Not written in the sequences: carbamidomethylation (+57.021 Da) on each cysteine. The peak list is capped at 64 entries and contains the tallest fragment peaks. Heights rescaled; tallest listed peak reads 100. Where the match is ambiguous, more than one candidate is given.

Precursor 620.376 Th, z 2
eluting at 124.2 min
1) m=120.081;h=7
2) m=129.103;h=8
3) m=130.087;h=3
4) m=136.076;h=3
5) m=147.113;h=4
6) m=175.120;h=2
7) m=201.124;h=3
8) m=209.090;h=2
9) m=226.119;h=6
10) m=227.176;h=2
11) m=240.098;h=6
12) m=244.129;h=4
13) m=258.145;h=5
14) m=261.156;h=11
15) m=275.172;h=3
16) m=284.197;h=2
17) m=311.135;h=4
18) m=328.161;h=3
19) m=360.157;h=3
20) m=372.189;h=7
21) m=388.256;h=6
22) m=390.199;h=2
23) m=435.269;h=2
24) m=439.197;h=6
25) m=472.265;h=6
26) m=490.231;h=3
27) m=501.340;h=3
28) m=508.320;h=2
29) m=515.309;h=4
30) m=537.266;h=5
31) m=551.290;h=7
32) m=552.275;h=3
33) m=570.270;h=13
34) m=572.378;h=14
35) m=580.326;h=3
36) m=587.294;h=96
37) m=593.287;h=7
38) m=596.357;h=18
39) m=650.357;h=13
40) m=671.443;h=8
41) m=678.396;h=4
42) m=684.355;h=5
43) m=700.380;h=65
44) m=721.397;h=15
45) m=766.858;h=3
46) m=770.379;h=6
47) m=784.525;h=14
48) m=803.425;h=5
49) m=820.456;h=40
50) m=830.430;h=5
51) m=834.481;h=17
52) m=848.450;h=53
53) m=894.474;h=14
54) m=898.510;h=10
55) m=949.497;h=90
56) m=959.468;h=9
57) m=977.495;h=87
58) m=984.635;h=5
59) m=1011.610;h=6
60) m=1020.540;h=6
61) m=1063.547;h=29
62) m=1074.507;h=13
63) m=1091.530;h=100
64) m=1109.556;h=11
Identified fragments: y1 (147.113); y2 (275.172); y3 (388.256); y4 (501.340); y5 (572.378); y6 (671.443); y7 (784.525); b3 (328.161); y1-H2O (129.103); y1-NH3 (130.087); y2-NH3 (258.145); b2-NH3 (240.098); b3-NH3 (311.135); b4-NH3 (439.197); b5-H2O (551.290); b5-NH3 (552.275); b6-H2O (650.357); b7-H2O (721.397); b8-H2O (834.481)
Call: QQAQLVALLQK
Assignment confidence: 90%
Modifications: none
Monoisotopic mass: 1238.7347 Da
Bonds covered: 8 of 10
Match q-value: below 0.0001
From protein: Protein SEY1 homolog (BN1205_100080, A0A125YGV4)
Residues: 493-503
Species: Toxoplasma gondii
Observed mass: 1238.737 Da
Order taken from the database: Q1-A3
Looks chimeric with: RAPFDLFENK, charge 2, m/z 618.82; its peaks: y2 (261.156); y3 (390.199); b4 (472.265); y4 (537.266); b5 (587.294); b6 (700.380)

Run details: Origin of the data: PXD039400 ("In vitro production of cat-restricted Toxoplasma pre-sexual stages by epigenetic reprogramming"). The study covers Homo sapiens and Toxoplasma gondii RH. enzyme=trypsin. Tandem mass spectra were obtained on Q Exactive HF.